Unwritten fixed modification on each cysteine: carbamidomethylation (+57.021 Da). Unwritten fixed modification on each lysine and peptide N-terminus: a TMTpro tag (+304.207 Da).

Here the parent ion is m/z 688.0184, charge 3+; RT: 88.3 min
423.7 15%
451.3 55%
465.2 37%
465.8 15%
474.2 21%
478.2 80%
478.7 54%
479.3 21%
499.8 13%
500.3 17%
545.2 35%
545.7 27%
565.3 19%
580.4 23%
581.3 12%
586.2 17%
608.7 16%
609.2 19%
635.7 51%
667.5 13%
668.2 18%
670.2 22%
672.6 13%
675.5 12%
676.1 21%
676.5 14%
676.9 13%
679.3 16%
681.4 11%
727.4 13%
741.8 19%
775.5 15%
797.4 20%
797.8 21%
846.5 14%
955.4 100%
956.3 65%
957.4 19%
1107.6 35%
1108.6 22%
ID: FIPLATCPPCPEAER (confidence 90%)
Mods: only the fixed ones
Chemical formula: C85[13C]7H145N21[15N]2O26S2
Calculated monoisotopic mass: 2061.0348 Da
Bond coverage: 4 of 14
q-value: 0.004
Source protein: Sorting nexin-19 (SNX19, Q92543)
Location: 82-96
Interpreted peaks: {"955.4": "y8", "478.2": "y8++", "956.3": "y8 iso1", "545.2": "b7-H2O++", "1107.6": "b7", "1108.6": "b7 iso1", "609.2": "y10++", "565.3": "b2", "775.5": "b4", "846.5": "b5"}

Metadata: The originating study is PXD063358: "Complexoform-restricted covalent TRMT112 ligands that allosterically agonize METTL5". Material from Homo sapiens was analysed. The sample: strain: Ramos; material: cells; extract: streptavidin enrichment of probe-labelled proteins (protein-directed ABPP); method: TMT multiplex, MS3, Orbitrap; multiplexed conditions: DMSO or competitors FWG-1A, FWG-1B, FWG-2A, FWG-2B (50 µM, 3 h) followed by alkyne probes FWG-3A, FWG-3B, FWG-4A, FWG-4B (10 µM, 1 h); fraction: 08. The proteins had been digested by trypsin. Fragmentation technique: CID. Fragment tolerance: 0.5 m/z.